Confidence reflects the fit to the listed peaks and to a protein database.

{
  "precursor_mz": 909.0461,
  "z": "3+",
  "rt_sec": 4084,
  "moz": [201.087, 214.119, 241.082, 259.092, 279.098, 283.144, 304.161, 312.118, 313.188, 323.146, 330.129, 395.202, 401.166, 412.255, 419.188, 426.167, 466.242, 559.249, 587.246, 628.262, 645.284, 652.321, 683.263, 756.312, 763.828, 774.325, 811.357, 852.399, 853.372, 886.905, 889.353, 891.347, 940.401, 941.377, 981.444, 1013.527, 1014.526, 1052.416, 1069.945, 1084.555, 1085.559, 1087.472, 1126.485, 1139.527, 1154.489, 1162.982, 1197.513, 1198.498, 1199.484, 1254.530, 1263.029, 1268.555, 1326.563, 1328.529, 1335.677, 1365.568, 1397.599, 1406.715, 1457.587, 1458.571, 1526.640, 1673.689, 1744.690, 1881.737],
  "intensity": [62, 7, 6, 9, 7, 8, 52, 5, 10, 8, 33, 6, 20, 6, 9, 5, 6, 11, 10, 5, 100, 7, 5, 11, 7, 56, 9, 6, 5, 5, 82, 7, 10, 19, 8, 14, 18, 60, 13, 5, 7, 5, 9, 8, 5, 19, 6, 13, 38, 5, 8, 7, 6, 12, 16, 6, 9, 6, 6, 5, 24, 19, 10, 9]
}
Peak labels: y2 +ER (304.161), y3 +D (419.188), y5 +PE (645.284), y5^2 (323.146), y6 +E (774.325), y7 +D (889.353), y8 +Y (1052.416), y9 +F (1199.484), y10 +E (1328.529), y14 (1744.690), y15 +H (1881.737), y15^2 (941.377), y18^2 +SAV (1069.945), y19^2 +W (1162.982), y20^2 +A (1198.498), y21^2 +E (1263.029), b2 +AE (201.087), b3 +E (330.129), b4 +A (401.166), b5 +W (587.246), b9 (981.444), b12 +ATD (1268.555), b13 +E (1397.599), b14 +E (1526.640), b14^2 (763.828), y5-NH3 (628.262), y6-H2O (756.312), b3-H2O (312.118), a5 (559.249), internal-EE-H2O (241.082), internal-EE (259.092), internal-YD (279.098), internal-SAVH (395.202), internal-FYD (426.167)
Candidate peptides:
#1 AEEAWSAVHATDEEFYDEPEDER	99%
Mods: none
Theoretical neutral mass: 2724.1100 Da
Intensity explained: 76%
Bonds covered: 15 of 22
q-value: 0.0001
Protein match: Uncharacterized protein (F7D13_10630, A0ABX6ELJ1)
Position in protein: 58-80
Precursor neutral mass: 2724.116 Da
Order not fixed by the main ion series: A1-E2, S6-V8, A10-D12, P19-E20, E22-R23

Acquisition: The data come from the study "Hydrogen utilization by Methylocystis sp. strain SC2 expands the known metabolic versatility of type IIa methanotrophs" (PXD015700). Source organism: Methylocystis hydrogenophila. Experimental condition: strain: SC2; material: cells. The digestion used trypsin. The mass spectrometer used for acquisition was Q Exactive.